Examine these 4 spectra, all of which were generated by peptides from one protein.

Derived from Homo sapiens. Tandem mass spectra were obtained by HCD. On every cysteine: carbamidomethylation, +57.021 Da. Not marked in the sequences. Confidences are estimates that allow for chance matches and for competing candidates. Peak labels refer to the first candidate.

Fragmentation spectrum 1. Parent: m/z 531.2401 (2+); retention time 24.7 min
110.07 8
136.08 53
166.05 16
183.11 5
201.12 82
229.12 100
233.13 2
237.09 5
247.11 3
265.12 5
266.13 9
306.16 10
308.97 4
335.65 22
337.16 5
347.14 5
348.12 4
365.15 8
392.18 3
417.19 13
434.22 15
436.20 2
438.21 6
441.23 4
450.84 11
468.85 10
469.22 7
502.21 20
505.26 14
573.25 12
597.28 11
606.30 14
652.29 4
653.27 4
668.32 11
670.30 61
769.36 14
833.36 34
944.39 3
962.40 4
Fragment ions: 166.05 y1, 237.09 y2, 365.15 y3, 502.21 y4, 573.25 y5, 670.30 y6, 335.65 y6++, 833.36 y7, 417.19 y7++, 962.40 y8, 229.12 b2, 392.18 b3, 347.14 y3-H2O, 348.12 y3-NH3, 438.21 y4-CH4SO, 606.30 y6-CH4SO, 653.27 y6-NH3, 769.36 y7-CH4SO, 944.39 y8-H2O, 201.12 a2, 266.13 internal-HQ, 306.16 internal-PAH, 337.16 internal-AHQ, 434.22 internal-PAHQ, 469.22 internal-YPAH, 505.26 internal-PAHQA, 110.07 immonium H, 136.08 immonium Y
Peptide call: VEYPAHQAM(ox) (very high, 99%)

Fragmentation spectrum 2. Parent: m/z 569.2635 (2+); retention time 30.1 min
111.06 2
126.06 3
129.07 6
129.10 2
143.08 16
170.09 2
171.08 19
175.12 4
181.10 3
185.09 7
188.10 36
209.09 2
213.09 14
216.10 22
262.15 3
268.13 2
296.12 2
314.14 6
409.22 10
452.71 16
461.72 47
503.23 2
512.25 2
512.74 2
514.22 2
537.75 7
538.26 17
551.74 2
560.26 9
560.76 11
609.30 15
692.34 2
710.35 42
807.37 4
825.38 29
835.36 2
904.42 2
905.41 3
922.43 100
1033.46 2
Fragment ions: 175.12 y1, 262.15 y2, 409.22 y3, 538.26 y4, 609.30 y5, 710.35 y6, 825.38 y7, 922.43 y8, 461.72 y8++, 512.25 y9++, 216.10 b2, 692.34 y6-H2O, 807.37 y7-H2O, 904.42 y8-H2O, 905.41 y8-NH3, 452.71 y8-H2O++, 503.23 y9-H2O++, 296.12 b3-NH3, 188.10 a2, 560.26 parent-H2O++, 560.76 parent-NH3++, 185.09 internal-PD-CO, 213.09 internal-PD, 314.14 internal-TPD, 514.22 internal-PDTAE
Peptide call: NTPDTAEFSR (very high, 99%)

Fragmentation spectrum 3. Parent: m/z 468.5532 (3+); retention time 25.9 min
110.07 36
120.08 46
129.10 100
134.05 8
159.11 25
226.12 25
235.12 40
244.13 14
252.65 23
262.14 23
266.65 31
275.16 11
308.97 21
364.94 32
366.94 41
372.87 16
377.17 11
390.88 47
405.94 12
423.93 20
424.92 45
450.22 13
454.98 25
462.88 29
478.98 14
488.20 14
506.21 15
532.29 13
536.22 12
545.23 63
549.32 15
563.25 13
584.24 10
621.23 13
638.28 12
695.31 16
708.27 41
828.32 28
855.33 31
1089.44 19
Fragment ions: 134.05 y1, 262.14 y2, 377.17 y3, 506.21 y4, 621.23 y5, 708.27 y6, 855.33 y7, 1089.44 y9, 545.23 y9++, 638.28 y11++, 549.32 b5, 275.16 b5++, 244.13 y2-H2O, 488.20 y4-H2O, 536.22 y9-H2O++, 532.29 b5-NH3, 266.65 b5-NH3++, 563.25 b10-NH3++, 462.88 parent-NH3+++, 235.12 internal-PH, 110.07 immonium H, 120.08 immonium F
Peptide call: KSVPHFSDEDKD (very high, 99%)

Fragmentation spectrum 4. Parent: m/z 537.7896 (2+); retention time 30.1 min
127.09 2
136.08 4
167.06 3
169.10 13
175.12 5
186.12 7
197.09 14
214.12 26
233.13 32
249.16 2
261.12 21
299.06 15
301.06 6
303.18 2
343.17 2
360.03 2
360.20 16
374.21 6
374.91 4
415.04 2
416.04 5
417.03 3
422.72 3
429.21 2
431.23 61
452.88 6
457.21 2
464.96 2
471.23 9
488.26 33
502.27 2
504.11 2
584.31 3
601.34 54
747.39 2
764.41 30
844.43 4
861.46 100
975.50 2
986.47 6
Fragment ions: 175.12 y1, 303.18 y2, 360.20 y3, 488.26 y4, 601.34 y5, 764.41 y6, 861.46 y7, 431.23 y7++, 975.50 y8, 214.12 b2, 343.17 y3-NH3, 471.23 y4-NH3, 584.31 y5-NH3, 844.43 y7-NH3, 422.72 y7-NH3++, 197.09 b2-NH3, 457.21 b4-NH3, 186.12 a2, 233.13 internal-PY-CO, 261.12 internal-PY, 374.21 internal-PYL, 502.27 internal-PYLQ, 136.08 immonium Y
Peptide call: VNPYLQGQR (very high, 99%)

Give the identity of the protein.
Neuroendocrine protein 7B2 (SCG5, P05408).

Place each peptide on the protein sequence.
VEYPAHQAM (58-66), NTPDTAEFSR (133-142), VNPYLQGQR (183-191), KSVPHFSDEDKD (199-210).

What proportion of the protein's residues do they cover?
Covered: 40 of 212 residues = 19%.